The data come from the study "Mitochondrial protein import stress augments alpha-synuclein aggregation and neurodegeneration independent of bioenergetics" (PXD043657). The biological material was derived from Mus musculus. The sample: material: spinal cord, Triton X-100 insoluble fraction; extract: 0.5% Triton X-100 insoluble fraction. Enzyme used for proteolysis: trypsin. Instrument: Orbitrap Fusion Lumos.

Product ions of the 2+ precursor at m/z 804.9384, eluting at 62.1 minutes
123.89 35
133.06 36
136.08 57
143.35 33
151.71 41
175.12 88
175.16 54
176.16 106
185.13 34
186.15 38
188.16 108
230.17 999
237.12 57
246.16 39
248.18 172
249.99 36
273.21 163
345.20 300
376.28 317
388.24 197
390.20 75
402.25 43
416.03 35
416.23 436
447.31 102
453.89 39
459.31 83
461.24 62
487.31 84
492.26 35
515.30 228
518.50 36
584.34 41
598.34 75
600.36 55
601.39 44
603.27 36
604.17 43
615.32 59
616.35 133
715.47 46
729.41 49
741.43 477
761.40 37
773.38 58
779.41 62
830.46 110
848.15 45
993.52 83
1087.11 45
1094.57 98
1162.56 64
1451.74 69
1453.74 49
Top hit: [TMT6plex]-DAVTYTEH[Oxidation]AK[TMT6plex]
P(correct): 0.90
Precursor mass error: +3.8 ppm; Intensity explained: 59%; Measured neutral mass: 1607.862 Da; Order taken from the database: none
Fragment annotation:
- immonium Y, 136.08
- tag ion, 230.17
- b1, 345.20
- y1, 376.28
- a2, 388.24
- b2, 416.23
- y2, 447.31
- a3, 487.31
- b3, 515.30
- b4-H2O, 598.34
- y3, 600.36
- b4, 616.35
- y4, 729.41
- b5-H2O, 761.40
- b5, 779.41
- y5, 830.46
- y6, 993.52
- y7, 1094.57
- b8, 1162.56